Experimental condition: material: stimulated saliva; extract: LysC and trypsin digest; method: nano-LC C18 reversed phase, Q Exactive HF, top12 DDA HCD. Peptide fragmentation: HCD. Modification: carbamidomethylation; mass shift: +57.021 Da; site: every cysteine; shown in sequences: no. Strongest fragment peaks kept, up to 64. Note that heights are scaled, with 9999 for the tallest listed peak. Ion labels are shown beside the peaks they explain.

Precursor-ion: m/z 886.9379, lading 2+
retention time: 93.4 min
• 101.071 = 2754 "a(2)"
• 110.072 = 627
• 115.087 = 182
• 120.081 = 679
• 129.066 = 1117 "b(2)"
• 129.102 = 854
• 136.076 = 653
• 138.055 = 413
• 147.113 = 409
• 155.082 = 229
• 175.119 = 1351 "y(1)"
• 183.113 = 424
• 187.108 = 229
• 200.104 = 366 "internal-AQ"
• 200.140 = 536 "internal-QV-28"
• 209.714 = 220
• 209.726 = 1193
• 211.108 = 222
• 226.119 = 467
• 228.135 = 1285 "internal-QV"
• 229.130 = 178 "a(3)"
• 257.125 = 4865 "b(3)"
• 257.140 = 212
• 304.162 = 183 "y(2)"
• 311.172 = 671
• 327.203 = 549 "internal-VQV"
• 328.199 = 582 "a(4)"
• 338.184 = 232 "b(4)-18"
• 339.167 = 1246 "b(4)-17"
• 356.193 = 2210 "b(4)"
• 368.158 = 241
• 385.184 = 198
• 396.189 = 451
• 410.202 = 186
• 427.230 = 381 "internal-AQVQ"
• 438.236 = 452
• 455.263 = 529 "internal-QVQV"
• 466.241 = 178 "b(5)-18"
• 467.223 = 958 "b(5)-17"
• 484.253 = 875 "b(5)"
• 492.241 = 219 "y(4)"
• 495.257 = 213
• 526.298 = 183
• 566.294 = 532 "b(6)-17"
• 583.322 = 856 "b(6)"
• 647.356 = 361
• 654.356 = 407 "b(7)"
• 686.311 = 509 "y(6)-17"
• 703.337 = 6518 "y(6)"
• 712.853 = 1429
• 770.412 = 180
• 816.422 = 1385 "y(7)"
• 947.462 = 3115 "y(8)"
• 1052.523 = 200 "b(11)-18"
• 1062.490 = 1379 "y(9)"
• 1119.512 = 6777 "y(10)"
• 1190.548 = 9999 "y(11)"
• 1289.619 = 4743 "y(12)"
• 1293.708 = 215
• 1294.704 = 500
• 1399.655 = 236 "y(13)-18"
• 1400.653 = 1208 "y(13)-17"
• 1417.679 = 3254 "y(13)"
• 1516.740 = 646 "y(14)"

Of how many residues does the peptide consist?
It contains 17 residues.

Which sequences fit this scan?
#1 GAQVQVAGDMLPNSTER, probability 99%

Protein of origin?
Poly(rC)-binding protein 1 (PCBP1, Q15365), residues 128 to 144 (other genes whose proteins hold it: 2).

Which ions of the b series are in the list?
b2, b3, b4, b5, b6 and b7.